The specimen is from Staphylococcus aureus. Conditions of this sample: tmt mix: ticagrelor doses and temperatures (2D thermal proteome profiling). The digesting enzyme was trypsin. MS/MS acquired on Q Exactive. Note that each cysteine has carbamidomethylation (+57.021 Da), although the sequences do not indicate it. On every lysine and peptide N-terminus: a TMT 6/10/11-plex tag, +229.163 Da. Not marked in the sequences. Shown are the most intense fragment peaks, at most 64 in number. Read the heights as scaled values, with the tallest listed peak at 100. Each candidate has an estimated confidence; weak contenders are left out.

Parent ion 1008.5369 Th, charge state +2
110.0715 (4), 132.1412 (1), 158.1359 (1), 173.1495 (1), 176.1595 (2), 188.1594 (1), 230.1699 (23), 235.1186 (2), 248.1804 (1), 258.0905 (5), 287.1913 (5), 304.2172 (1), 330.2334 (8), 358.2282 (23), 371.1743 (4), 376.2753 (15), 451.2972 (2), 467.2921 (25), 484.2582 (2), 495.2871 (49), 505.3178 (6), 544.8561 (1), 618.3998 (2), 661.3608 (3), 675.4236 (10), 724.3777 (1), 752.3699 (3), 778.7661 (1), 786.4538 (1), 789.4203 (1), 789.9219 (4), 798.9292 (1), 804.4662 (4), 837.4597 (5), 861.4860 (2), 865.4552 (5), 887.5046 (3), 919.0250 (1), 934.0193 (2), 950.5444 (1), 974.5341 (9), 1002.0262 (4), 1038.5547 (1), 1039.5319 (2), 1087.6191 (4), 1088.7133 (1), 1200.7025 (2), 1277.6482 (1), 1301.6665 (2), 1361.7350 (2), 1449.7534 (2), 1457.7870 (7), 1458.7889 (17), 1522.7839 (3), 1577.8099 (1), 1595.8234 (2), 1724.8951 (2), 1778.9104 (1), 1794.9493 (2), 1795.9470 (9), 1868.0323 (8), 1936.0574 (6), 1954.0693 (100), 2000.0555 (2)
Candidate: GAHPCIISM(ox)EGLEK
How sure: very high
Calculated mass: 2015.0586 Da | Precursor mass error: +0.3 ppm | Matched intensity: 52% | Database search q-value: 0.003 | Order not shown by the fragments: P4-C5, I7-M9
Labelled peaks: 110.0715 (imm. H); 230.1699 (intact tag); 287.1913 (b1); 330.2334 (a2); 358.2282 (b2); 371.1743 (internal PCI); 376.2753 (y1); 467.2921 (a3); 484.2582 (internal PCII); 495.2871 (b3); 505.3178 (y2); 618.3998 (y3); 675.4236 (y4); 724.3777 (a5); 752.3699 (b5); 786.4538 (y5-H2O); 804.4662 (y5); 837.4597 (a6); 865.4552 (b6); 887.5046 (y6-CH4SO); 974.5341 (y7-CH4SO); 1087.6191 (y8-CH4SO); 1200.7025 (y9-CH4SO); 1277.6482 (b10-CH4SO); 1457.7870 (y11-CH4SO)